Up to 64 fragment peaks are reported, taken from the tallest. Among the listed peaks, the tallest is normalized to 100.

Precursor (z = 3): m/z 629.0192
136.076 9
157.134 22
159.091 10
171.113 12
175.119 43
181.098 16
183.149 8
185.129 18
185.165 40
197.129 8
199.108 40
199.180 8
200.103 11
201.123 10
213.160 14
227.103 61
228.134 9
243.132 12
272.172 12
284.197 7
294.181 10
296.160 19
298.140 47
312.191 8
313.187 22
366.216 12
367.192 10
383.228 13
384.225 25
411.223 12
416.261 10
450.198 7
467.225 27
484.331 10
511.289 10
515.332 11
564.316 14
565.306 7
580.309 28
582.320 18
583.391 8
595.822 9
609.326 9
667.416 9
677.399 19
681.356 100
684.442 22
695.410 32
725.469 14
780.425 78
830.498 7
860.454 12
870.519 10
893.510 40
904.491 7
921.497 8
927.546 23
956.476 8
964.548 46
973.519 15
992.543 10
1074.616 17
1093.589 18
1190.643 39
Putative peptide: QALAPTLPEALVTLYER (almost certain)
Calculated monoisotopic mass: 1884.0357 Da
Precursor error: +0.1 ppm
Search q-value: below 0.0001
Taxon: Frankia alni
Stretches of unproven order: Q1-A2, P5-T6, Y15-E16
Interpreted peaks:
136.076 9 Y immonium
157.134 22 none
159.091 10 none
171.113 12 internal-PT-CO
175.119 43 y1
181.098 16 internal-PT-H2O
183.149 8 none
185.129 18 none
185.165 40 internal-LV-CO
197.129 8 none
199.108 40 internal-PT
199.180 8 none
200.103 11 b2
201.123 10 internal-VT
213.160 14 internal-LV
227.103 61 internal-PE
228.134 9 none
243.132 12 none
272.172 12 none
284.197 7 internal-ALV
294.181 10 internal-PTL-H2O
296.160 19 b3-NH3
298.140 47 internal-PEA
312.191 8 internal-PTL
313.187 22 b3
366.216 12 b4-H2O
367.192 10 none
383.228 13 internal-LAPT
384.225 25 b4
411.223 12 internal-LPEA
416.261 10 none
450.198 7 y3-NH3
467.225 27 y3
484.331 10 none
511.289 10 none
515.332 11 none
564.316 14 b6-H2O
565.306 7 none
580.309 28 y4
582.320 18 b6
583.391 8 none
595.822 9 y10++
609.326 9 internal-PTLPEA
667.416 9 a7
677.399 19 b7-H2O
681.356 100 y5
684.442 22 none
695.410 32 b7
725.469 14 none
780.425 78 y6
830.498 7 none
860.454 12 none
870.519 10 none
893.510 40 y7
904.491 7 none
921.497 8 b9
927.546 23 none
956.476 8 none
964.548 46 y8
973.519 15 none
992.543 10 b10
1074.616 17 none
1093.589 18 y9
1190.643 39 y10
Probable second peptide in the scan: ALFGWTVLVPR, charge 2, m/z 629.87; its peaks: 185.129 b2 | 272.172 y2 | 583.391 y5 | 684.442 y6 | 870.519 y7 | 927.546 y8 | 1074.616 y9

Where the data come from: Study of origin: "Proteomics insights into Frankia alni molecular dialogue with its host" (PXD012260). Taxonomy: Frankia alni ACN14a. Conditions of this sample: strain: ACN14a. The proteins underwent trypsin digestion. The instrument used was Q Exactive.